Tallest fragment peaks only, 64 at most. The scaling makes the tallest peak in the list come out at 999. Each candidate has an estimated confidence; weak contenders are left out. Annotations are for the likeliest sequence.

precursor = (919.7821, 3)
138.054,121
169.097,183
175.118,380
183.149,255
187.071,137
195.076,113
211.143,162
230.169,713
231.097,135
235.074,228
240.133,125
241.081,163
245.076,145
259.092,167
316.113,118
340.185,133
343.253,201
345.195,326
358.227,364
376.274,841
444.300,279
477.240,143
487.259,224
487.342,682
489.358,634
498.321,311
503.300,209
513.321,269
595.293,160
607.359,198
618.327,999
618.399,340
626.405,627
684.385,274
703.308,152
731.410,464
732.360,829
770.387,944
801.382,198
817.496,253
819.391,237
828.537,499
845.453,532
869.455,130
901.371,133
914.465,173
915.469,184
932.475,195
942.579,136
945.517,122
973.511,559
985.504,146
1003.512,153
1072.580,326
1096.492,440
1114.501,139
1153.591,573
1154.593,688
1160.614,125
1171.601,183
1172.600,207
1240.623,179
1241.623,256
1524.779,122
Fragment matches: 175.118 is y1 +R; 477.240 is y4 +SSQ; 732.360 is y7 +PAS; 819.391 is y8 +S; 932.475 is y9 +L; 1003.512 is y10 +A; 1171.601 is y12 +PA; 503.300 is b3 +(tmt)-SSV; 618.327 is b4 +D; 731.410 is b5 +L; 845.453 is b6 +N; 973.511 is b7 +Q; 1072.580 is b8 +V; 801.382 is y8-H2O; 914.465 is y9-H2O; 985.504 is y10-H2O; 1153.591 is y12-H2O; 1240.623 is y13-H3PO4; 945.517 is a7; 240.133 is internal PAA; 230.169 is intact tag; 915.469 is y9-H2O iso1; 1154.593 is y12-H2O iso1; 1172.600 is y12 iso1; 1241.623 is y13-H3PO4 iso1
Top hit: (tmt)-SSVDLNQVSM(ox)LS(ph)PAALSPASSSQR
Match confidence: 80%
Runners-up: (tmt)-SSVDLNQVS(ph)M(ox)LSPAALSPASSSQR (prob. 10%); (tmt)-SSVDLNQVSM(ox)LSPAALS(ph)PASSSQR (prob. 5%)
These differ only in where the modification sits.
From protein: Transcription factor SPT20 homolog (SUPT20H, Q8NEM7)
Observed mass: 2756.324 Da

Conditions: The biological material was derived from Homo sapiens. Experimental condition: material: cells; medium: IMDM with GlutaMAX and 10% fetal bovine serum; extract: pSer/pThr phosphopeptides (Ti4+-IMAC). The sample was digested using trypsin. Fragmentation by HCD; spectra measured on Q Exactive Plus.